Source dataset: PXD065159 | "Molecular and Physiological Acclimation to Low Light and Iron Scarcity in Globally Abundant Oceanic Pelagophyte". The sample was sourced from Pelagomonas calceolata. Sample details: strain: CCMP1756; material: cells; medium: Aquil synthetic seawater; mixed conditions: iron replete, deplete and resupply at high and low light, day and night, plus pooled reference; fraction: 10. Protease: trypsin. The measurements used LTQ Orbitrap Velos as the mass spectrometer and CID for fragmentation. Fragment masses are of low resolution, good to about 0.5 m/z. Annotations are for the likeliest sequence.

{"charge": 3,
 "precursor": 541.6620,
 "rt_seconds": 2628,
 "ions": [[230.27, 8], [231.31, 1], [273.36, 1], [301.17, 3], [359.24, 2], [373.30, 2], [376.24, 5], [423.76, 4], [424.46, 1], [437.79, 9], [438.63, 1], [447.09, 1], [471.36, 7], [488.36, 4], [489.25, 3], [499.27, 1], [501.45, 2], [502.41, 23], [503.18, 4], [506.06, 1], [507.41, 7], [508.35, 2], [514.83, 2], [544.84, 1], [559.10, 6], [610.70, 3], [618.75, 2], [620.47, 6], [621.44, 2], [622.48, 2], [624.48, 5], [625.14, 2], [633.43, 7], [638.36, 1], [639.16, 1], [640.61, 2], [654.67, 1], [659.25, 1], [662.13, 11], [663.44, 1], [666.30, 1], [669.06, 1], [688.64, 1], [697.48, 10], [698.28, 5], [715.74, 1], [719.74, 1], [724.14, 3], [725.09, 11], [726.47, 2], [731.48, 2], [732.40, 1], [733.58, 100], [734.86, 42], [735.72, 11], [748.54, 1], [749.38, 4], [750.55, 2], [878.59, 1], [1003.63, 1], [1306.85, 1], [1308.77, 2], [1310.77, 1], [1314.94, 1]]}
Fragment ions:
ion	m/z
y1+ +K[TMT6plex]	376.24
y2+ +M	507.41
y3+ +I	620.47
y4+ +E	749.38
y7++ +SK[TMT6plex]E	662.13
b1+ +[TMT6plex]-A	301.17
b3++ +SK[TMT6plex]	373.30
b4++ +E	437.79
b5++ +E	502.41
b6++ +I	559.10
b7++ +M	624.48
y1-NH3+	359.24
y2+ M+1	508.35
y3+ M+1	621.44
y4+ M+1	750.55
Best match: [TMT6plex]-ASK[TMT6plex]EEIMK[TMT6plex] [99%]
Modifications: a TMT 6/10/11-plex tag on the N-terminus, a TMT 6/10/11-plex tag on K3 and a TMT 6/10/11-plex tag on K8 | Elemental formula: C63[13C]12H130N13[15N]3O20S | Calculated monoisotopic mass: 1621.9682 Da | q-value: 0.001